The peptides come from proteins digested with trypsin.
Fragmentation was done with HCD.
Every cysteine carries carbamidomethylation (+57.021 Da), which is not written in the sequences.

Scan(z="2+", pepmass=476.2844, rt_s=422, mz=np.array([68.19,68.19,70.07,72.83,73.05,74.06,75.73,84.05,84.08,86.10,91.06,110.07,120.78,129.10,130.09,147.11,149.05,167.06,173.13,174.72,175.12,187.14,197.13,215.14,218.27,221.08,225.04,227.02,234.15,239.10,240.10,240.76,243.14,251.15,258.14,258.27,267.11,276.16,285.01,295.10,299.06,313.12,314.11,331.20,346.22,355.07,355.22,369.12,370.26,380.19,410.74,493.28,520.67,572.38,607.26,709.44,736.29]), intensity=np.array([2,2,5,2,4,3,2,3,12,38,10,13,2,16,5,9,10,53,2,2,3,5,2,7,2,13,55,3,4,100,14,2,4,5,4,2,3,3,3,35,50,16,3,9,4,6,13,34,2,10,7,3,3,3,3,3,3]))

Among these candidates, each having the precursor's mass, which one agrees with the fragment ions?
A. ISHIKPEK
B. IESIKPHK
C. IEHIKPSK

C (IEHIKPSK). For the b and y ions, the match counts are 3 for A, 4 for B and 9 for C.

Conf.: 0.99
Peak identities: 70.07 imm(P), 84.05 imm(E-18), 84.08 imm(K-17), 86.10 imm(L/I), 110.07 imm(H), 129.10 y1-18, 130.09 y1-17, 147.11 y1, 215.14 a2, 234.15 y2, 243.14 b2, 331.20 y3, 346.22 y6-18^2+, 355.22 y6^2+, 380.19 b3, 410.74 y7-18^2+, 493.28 b4, 572.38 y5, 709.44 y6